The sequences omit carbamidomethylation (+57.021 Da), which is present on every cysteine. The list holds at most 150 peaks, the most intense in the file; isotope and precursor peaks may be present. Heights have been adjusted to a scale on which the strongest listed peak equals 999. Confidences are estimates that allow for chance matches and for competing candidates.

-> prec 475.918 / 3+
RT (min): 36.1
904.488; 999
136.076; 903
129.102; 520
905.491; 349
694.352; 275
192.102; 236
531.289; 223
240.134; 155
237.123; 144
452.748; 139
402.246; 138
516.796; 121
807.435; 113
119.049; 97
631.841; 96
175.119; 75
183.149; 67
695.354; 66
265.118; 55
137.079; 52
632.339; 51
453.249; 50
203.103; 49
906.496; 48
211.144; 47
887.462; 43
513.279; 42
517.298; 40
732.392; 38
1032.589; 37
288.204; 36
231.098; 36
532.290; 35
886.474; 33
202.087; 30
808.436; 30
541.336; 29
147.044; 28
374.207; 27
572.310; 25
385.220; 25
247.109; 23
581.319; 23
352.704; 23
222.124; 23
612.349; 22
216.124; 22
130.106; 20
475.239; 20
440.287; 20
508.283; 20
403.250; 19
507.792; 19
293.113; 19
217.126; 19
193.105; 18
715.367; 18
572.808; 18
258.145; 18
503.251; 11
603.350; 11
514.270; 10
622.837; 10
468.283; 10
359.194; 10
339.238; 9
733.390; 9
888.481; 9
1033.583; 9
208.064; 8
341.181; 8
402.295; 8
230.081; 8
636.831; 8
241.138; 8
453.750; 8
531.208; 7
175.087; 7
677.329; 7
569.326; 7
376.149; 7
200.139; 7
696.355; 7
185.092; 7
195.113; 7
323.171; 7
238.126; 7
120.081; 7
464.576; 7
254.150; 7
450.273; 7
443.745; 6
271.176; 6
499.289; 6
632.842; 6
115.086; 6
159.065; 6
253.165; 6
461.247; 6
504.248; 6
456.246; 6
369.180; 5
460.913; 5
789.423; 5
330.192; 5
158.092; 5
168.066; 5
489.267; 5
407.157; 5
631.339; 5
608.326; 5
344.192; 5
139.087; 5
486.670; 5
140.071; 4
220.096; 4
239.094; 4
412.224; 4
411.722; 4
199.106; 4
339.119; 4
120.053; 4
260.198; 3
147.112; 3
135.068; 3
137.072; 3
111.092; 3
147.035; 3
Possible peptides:
1) YTEKPLYENLR, probability 99%
Modifications: none | Formula: C65H100N16O20 | Bond coverage: 10 of 10 | Protein match: Serine/threonine-protein kinase VRK1 (VRK1, Q99986) | Order not fixed by the main ion series: none
Assignments:
  175.119 y1
  288.204 y2
  402.246 y3
  531.289 y4
  694.352 y5
  807.435 y6
  904.488 y7
  452.748 y7^2
  1032.589 y8
  516.796 y8^2
  581.319 y9^2
  631.841 y10^2
  265.118 b2
  732.392 b6
  158.092 y1-NH3
  271.176 y2-NH3
  385.220 y3-NH3
  513.279 y4-H2O
  677.329 y5-NH3
  789.423 y6-H2O
  886.474 y7-H2O
  887.462 y7-NH3
  443.745 y7-H2O^2
  507.792 y8-H2O^2
  508.283 y8-NH3^2
  572.310 y9-H2O^2
  622.837 y10-H2O^2
  247.109 b2-H2O
  376.149 b3-H2O
  504.248 b4-H2O
  715.367 b6-NH3
  237.123 a2
  183.149 int(PL-CO)
  203.103 int(TE-CO)
  211.144 int(PL)
  231.098 int(TE)
  240.134 int(EK-H2O)
  258.145 int(EK)
  293.113 int(YE)
  339.238 int(KPL)
  341.181 int(TEK-H2O)
  359.194 int(TEK)
  374.207 int(PLY)
  407.157 int(YEN)
  456.246 int(TEKP)
  468.283 int(EKPL)
  503.251 int(PLYE)
  136.076 immonium Y
  137.079 immonium Y iso1
  238.126 a2 iso1
  241.138 int(EK-H2O) iso1
  403.250 y3 iso1
  453.249 y7^2 iso1
  453.750 y7^2 iso2
  517.298 y8^2 iso1
  532.290 y4 iso1
  572.808 y9-H2O^2 iso1
  632.339 y10^2 iso1
  632.842 y10^2 iso2
  695.354 y5 iso1
  696.355 y5 iso2
  733.390 b6 iso1
  808.436 y6 iso1
  905.491 y7 iso1
  906.496 y7 iso2

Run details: The sample under study is from Homo sapiens. Fragment ions were generated by HCD.